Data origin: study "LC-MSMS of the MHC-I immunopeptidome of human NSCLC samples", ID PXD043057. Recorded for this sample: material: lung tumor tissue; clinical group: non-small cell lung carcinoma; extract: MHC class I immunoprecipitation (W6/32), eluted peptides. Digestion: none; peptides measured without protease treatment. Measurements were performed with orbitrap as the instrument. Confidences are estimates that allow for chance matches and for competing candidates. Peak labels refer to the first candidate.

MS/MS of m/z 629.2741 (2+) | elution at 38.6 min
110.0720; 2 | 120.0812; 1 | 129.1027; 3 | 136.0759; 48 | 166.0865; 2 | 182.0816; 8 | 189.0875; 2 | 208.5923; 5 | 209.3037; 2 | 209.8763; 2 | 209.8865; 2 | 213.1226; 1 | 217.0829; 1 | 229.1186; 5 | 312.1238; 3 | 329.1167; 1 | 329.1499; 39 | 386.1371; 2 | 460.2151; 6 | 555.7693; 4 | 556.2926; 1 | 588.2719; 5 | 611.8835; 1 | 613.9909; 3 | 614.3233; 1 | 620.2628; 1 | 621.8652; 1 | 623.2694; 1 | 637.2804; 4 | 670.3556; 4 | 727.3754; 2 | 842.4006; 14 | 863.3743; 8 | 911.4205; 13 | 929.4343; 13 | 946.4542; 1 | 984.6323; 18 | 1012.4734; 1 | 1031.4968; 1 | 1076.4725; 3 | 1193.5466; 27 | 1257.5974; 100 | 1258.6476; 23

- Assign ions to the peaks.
  y1 +Y (182.0816); y2 +M(+15.99) (329.1167); b2 +DT (217.0829); b4 +SR (460.2151); b6 +PL (670.3556); b7 +G (727.3754); b8 +D (842.4006); b9 +S (929.4343); b10 +M(+15.99) (1076.4725); y6-CH4SO (637.2804); b9-H2O (911.4205); b10-CH4SO (1012.4734); a2 (189.0875); p-H2O^2+ (620.2628); immonium Y (136.0759)

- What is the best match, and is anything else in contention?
  DTSRPLGDSM(+15.99)Y
How sure: 0.99

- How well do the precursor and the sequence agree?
  The error is -0.5 ppm, given a calculated m/z of 629.2744.

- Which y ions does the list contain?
  y1 and y2.